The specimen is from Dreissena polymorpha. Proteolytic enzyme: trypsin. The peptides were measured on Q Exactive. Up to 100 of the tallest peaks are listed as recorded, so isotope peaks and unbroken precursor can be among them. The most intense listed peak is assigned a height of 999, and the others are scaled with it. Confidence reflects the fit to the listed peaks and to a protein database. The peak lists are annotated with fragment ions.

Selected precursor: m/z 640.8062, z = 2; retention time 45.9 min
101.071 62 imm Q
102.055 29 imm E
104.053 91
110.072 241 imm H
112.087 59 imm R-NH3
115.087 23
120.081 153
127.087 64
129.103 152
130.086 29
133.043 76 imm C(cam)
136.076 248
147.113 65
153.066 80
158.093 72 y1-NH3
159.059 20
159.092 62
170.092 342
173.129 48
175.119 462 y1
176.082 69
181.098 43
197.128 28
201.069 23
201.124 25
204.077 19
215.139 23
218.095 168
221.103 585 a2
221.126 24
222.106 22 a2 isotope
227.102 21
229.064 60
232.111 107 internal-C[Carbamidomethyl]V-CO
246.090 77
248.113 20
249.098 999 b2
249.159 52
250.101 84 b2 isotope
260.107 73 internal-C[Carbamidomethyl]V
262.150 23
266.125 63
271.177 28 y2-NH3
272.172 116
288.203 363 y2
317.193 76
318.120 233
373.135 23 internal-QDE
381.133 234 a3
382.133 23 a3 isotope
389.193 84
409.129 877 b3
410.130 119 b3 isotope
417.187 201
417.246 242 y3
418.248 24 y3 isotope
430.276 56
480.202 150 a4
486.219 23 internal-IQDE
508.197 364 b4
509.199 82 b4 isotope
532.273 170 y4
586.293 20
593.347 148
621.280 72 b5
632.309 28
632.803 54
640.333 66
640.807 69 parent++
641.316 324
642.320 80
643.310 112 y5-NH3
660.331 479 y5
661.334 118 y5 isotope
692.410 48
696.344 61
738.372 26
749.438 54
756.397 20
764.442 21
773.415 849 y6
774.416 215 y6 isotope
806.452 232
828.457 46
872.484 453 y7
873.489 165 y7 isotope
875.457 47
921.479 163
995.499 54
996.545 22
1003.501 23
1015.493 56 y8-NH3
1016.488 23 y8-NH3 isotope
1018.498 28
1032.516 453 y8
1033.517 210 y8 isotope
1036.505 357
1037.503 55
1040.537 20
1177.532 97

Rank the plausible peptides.
[Gln->pyro-Glu]-QHC[Carbamidomethyl]VIQDELR (confidence 0.99)
Apparently also in the isolation window: NMDDGGVYIAAR [z=2] - b2 246.090, y3 317.193, y4 430.276, y6 692.410, y8 806.452, y9 921.479, y10 1036.505